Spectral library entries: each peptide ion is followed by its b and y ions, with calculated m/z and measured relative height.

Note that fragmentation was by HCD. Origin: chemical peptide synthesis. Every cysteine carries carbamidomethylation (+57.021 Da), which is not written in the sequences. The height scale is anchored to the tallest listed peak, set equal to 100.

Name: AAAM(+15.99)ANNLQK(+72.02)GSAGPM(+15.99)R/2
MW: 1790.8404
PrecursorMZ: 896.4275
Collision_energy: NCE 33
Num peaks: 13
143.081 19 b2
175.119 49 y1
214.119 60 b3
361.154 72 b4
419.207 33 y3
432.191 33 b5
476.229 75 y4
691.319 100 y7
891.435 36 y8
1019.494 83 y9
1132.578 52 y10
1246.621 31 y11
1360.664 37 y12

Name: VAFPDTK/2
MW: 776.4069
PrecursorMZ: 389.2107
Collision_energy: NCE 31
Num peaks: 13
147.113 21 y1
171.113 59 b2
230.624 7 y4++
248.160 70 y2
304.158 8 y5++
318.181 4 b3
363.187 16 y3
415.234 1 b4
460.240 100 y4
530.261 1 b5
607.309 85 y5
631.309 1 b6
678.346 63 y6

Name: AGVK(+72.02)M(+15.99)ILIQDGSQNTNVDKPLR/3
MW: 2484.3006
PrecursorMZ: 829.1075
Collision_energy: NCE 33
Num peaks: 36
129.066 4 b2
175.119 34 y1
228.134 17 b3
288.203 5 y2
385.256 100 y3
421.248 4 y7++
428.250 30 b4
471.772 5 y8++
513.351 98 y4
528.793 6 y9++
575.286 26 b5
592.823 5 y10++
628.378 44 y5
636.339 7 y11++
664.849 34 y12++
688.370 30 b6
722.363 20 y13++
727.446 20 y6
786.392 37 y14++
801.454 24 b7
841.489 36 y7
842.934 48 y15++
899.476 46 y16++
914.538 10 b8
942.537 36 y8
956.018 30 y17++
1029.536 11 y18++
1056.580 48 y9
1129.594 7 y19++
1184.638 18 y10
1271.670 16 y11
1328.692 43 y12
1443.719 46 y13
1571.777 23 y14
1684.861 10 y15
1797.945 3 y16

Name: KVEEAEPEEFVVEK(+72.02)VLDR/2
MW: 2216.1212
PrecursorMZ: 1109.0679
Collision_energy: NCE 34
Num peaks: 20
175.119 40 y1
228.171 5 b2
290.146 6 y2
357.213 8 b3
403.230 7 y3
486.256 4 b4
502.298 8 y4
557.293 7 b5
686.336 16 b6
702.414 16 y5
930.525 15 y7
1029.594 11 y8
1176.662 14 y9
1287.610 4 b11
1305.705 9 y10
1434.747 5 y11
1531.800 100 y12
1660.843 18 y13
1731.880 7 y14
1860.923 5 y15

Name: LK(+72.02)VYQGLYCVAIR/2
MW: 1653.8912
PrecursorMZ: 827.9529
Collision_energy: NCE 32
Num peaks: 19
175.119 27 y1
288.203 7 y2
314.207 100 b2
359.240 12 y3
413.276 42 b3
458.309 2 y4
519.287 1 b8++
576.339 4 b4
618.339 1 y5
704.398 1 b5
740.897 1 b12++
761.419 2 b6
874.503 1 b7
951.508 3 y8
1037.567 1 b8
1079.567 1 y9
1197.597 1 b9
1296.666 1 b10
1367.703 1 b11

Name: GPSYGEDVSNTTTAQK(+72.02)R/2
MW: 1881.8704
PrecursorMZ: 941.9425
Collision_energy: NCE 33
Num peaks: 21
155.081 22 b2
175.119 19 y1
242.114 35 b3
375.235 13 y2
405.177 5 b4
503.294 13 y3
574.331 18 y4
591.241 3 b6
675.378 20 y5
706.268 8 b7
776.426 26 y6
805.336 5 b8
877.474 23 y7
991.517 27 y8
1078.549 100 y9
1177.617 36 y10
1292.644 37 y11
1421.687 17 y12
1478.708 52 y13
1641.771 5 y14
1728.803 11 y15

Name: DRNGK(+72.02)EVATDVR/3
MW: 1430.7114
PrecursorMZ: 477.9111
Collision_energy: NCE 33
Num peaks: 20
175.119 16 y1
195.111 1 y3++
245.635 1 y4++
272.135 4 b2
274.187 100 y2
281.153 1 y5++
322.162 7 b5++
386.178 3 b3
386.683 5 b6++
389.214 10 y3
436.217 1 b7++
443.200 12 b4
490.262 27 y4
561.299 64 y5
643.316 34 b5
660.367 22 y6
772.358 63 b6
789.410 13 y7
871.427 7 b7
942.464 2 b8

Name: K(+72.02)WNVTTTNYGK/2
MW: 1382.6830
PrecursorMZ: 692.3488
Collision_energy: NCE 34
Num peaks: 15
147.113 100 y1
204.134 17 y2
367.198 20 y3
387.203 42 b2
481.241 34 y4
499.251 18 y9++
501.246 38 b3
582.288 16 y5
600.314 14 b4
619.296 41 b10++
683.336 48 y6
784.384 45 y7
883.452 18 y8
997.495 56 y9
1183.574 24 y10

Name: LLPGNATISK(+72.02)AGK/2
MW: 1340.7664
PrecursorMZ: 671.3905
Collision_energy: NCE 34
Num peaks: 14
147.113 17 y1
204.134 16 y2
227.175 13 b2
275.171 20 y3
475.287 14 y4
558.306 100 y11++
562.320 49 y5
614.848 4 y12++
675.404 33 y6
776.451 53 y7
847.488 28 y8
961.531 28 y9
1018.553 51 y10
1115.605 52 y11

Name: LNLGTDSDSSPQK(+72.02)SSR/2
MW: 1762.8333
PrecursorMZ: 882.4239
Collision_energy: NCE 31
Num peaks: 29
175.119 7 y1
228.134 100 b2
262.151 8 y2
341.218 7 b3
349.183 31 y3
398.240 5 b4
499.287 1 b5
549.299 15 y4
614.314 4 b6
677.358 3 y5
701.346 2 b7
712.318 1 y13++
751.852 1 b14++
768.860 6 y14++
774.410 63 y6
795.368 2 b15++
816.373 1 b8
825.882 2 y15++
861.442 27 y7
948.474 31 y8
990.437 1 b10
1063.501 18 y9
1150.533 25 y10
1215.549 1 b12
1265.560 25 y11
1366.608 16 y12
1415.665 1 b13
1423.630 31 y13
1536.714 3 y14

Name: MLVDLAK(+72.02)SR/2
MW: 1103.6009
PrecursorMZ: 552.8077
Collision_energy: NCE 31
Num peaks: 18
175.119 12 y1
245.132 87 b2
262.151 9 y2
267.156 1 y4++
323.698 2 y5++
344.200 8 b3
381.211 1 y6++
430.745 1 y7++
459.227 11 b4
462.267 23 y3
465.752 1 b8++
533.304 52 y4
572.311 1 b5
646.388 44 y5
761.415 100 y6
843.464 3 b7
860.484 93 y7
973.568 17 y8